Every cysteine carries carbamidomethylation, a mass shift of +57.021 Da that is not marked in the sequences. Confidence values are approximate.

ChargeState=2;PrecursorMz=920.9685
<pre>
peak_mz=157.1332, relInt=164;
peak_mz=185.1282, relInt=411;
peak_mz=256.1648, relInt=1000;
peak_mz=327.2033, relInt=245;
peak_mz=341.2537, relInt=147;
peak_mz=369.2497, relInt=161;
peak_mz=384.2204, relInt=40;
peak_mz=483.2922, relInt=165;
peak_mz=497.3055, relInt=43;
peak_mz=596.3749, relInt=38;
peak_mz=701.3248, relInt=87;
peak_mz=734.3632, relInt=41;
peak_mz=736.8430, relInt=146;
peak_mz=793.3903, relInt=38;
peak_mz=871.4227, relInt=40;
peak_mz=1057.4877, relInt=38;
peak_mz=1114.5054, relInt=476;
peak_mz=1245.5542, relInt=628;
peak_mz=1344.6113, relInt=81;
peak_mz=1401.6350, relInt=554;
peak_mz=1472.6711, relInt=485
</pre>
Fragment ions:
* 734.36 = y7
* 871.42 = y8
* 1057.49 = y10
* 1114.51 = y11
* 1245.55 = y12
* 1344.61 = y13
* 1401.64 = y14
* 701.32 = y14^2+
* 1472.67 = y15
* 736.84 = y15^2+
* 793.39 = y16^2+
* 185.13 = b2
* 256.16 = b3
* 369.25 = b4
* 497.31 = b6
* 596.37 = b7
* 157.13 = a2
* 341.25 = a4
Call: ALAIAGVMGGEHSGVNTEK (prob. 99%)
Calculated mass: 1839.9149 Da | Mass error: +4.1 ppm | Intensity explained: 91% | From protein: Phenylalanine--tRNA ligase beta subunit (pheT, Q88K22) | Residues: 309-327 | Organism: Pseudomonas putida | Stretches of unproven order: A1-L2, G10-E11, S13-K19

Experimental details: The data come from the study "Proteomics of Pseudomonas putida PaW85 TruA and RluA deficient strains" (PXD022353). This sample is of Pseudomonas putida KT2440 origin. Experimental condition: strain: PaW85 (KT2440 isogenic); material: whole cells; genotype: wild type; medium: M9 glucose + casamino acids; time: mid-log phase. Proteins were digested with trypsin. MS used: LTQ Orbitrap XL.